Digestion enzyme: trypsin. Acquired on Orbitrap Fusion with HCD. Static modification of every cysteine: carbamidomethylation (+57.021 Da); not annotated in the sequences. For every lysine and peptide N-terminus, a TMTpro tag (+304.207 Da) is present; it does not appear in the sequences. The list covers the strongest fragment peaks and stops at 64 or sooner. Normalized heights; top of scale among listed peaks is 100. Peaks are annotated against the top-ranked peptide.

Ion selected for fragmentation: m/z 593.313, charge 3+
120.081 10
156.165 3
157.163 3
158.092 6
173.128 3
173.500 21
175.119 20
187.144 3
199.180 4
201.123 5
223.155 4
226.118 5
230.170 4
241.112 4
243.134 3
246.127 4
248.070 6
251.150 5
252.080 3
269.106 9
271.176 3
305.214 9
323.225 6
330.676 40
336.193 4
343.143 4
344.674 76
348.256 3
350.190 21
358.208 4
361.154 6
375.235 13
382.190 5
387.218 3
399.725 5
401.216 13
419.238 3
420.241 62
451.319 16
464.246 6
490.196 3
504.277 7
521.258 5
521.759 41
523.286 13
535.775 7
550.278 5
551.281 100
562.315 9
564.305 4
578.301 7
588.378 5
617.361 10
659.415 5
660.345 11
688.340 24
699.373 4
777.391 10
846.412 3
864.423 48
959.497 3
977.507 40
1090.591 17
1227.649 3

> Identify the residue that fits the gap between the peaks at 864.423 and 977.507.
The residue matching the gap of 113.084 is leucine or isoleucine (L/I), residue mass 113.084.

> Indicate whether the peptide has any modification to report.
No, there is none to report.

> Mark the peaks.
m/z 158.092: y1-NH3
m/z 173.128: internal-LS-CO
m/z 175.119: y1
m/z 201.123: internal-LS
m/z 223.155: internal-HL-CO
m/z 241.112: internal-MH-CO
m/z 243.134: internal-LE
m/z 248.070: internal-SC
m/z 251.150: internal-HL
m/z 269.106: internal-MH
m/z 271.176: y2-NH3
m/z 305.214: tag ion
m/z 343.143: internal-LSC-H2O
m/z 344.674: b3 2+
m/z 358.208: y3-NH3
m/z 361.154: internal-LSC
m/z 375.235: y3
m/z 382.190: internal-MHL
m/z 401.216: b4 2+
m/z 420.241: b1
m/z 490.196: internal-SCLE
m/z 504.277: y4
m/z 523.286: a2
m/z 551.281: b2
m/z 617.361: y5
m/z 660.345: a3
m/z 688.340: b3
m/z 777.391: y6
m/z 846.412: y7-H2O
m/z 864.423: y7
m/z 959.497: y8-H2O
m/z 977.507: y8
m/z 1090.591: y9
m/z 1227.649: y10

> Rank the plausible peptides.
1. DMHLLSCLESLR, 99%